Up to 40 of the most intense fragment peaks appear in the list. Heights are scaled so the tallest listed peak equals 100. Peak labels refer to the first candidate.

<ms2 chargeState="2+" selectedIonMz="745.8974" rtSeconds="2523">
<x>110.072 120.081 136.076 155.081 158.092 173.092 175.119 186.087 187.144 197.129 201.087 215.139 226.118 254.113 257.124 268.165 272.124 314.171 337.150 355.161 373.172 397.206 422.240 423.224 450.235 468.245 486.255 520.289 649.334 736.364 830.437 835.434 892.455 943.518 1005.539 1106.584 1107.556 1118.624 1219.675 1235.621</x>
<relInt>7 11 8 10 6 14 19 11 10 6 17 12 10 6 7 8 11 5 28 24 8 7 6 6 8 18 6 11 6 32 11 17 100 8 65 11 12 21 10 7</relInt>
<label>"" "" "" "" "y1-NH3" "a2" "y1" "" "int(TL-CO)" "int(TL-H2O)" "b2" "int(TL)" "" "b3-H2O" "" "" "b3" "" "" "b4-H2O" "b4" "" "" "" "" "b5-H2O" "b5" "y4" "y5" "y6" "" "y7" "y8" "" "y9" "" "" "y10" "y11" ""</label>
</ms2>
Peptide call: EAATLLGVSEMTIR, probability 99%
Modifications: none
Elemental formula: C63H111N17O22S
Monoisotopic mass: 1489.7810 Da
Mass error: -0.5 ppm
Matched intensity: 70%
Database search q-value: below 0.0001
Protein match: DNA-binding transcriptional repressor DeoR (deoR, A0A2T9QAV6)
Position in protein: 26-39
Taxon: Salmonella enterica
Order not fixed by the main ion series: E1-A2, M11-I13

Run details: The sample is from Salmonella enterica subsp. enterica serovar Cerro. Sample conditions: strain: Cerro 87; material: cell lysate pull-down; medium: LB; treatment: PT-modified DNA probe B12 pull-down. The protease here was trypsin. The mass spectrometer was Q Exactive.